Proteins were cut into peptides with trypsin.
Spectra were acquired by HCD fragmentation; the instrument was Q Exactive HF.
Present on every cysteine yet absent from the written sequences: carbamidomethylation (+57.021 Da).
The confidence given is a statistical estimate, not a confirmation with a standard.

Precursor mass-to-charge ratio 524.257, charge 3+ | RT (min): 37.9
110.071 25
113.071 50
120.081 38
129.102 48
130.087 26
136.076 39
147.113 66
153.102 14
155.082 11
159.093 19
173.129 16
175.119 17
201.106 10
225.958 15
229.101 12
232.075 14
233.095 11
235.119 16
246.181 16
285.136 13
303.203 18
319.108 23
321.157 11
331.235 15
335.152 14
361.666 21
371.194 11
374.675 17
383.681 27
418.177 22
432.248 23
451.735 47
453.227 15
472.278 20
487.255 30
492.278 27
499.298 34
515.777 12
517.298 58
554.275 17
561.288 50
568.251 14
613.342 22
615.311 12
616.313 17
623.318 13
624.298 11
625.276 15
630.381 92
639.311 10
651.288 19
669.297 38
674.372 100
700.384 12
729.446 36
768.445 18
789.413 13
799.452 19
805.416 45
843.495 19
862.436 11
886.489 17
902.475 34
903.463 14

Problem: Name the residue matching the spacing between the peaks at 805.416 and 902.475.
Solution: The residue matching the gap of 97.059 is proline (P), residue mass 97.053.

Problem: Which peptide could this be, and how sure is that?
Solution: DPHAFTPMLEEGVK
Probability correct: 99%

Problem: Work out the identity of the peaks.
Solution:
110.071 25 imm(H)
113.071 50 ?
120.081 38 imm(F)
129.102 48 y1-18
130.087 26 y1-17
136.076 39 ?
147.113 66 y1
153.102 14 ?
155.082 11 ?
159.093 19 ?
173.129 16 ?
175.119 17 ?
201.106 10 ?
225.958 15 ?
229.101 12 ?
232.075 14 ?
233.095 11 ?
235.119 16 ?
246.181 16 y2
285.136 13 ?
303.203 18 y3
319.108 23 ?
321.157 11 ?
331.235 15 ?
335.152 14 b6^2+
361.666 21 ?
371.194 11 ?
374.675 17 b7-18^2+
383.681 27 b7^2+
418.177 22 ?
432.248 23 y4
451.735 47 y8^2+
453.227 15 internal-PHAF
472.278 20 ?
487.255 30 ?
492.278 27 ?
499.298 34 ?
515.777 12 ?
517.298 58 ?
554.275 17 internal-PHAFT
561.288 50 y5
568.251 14 b5
613.342 22 ?
615.311 12 ?
616.313 17 ?
623.318 13 ?
624.298 11 ?
625.276 15 ?
630.381 92 ?
639.311 10 ?
651.288 19 b6-18
669.297 38 b6
674.372 100 y6
700.384 12 ?
729.446 36 ?
768.445 18 ?
789.413 13 ?
799.452 19 ?
805.416 45 y7
843.495 19 ?
862.436 11 ?
886.489 17 ?
902.475 34 y8
903.463 14 ?

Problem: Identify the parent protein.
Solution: Pyridine nucleotide-disulfide oxidoreductase domain-containing protein 2 (SMAX5B_017918, A0A2U9CGK4), residues 123 to 136 (shared; other genes: 2).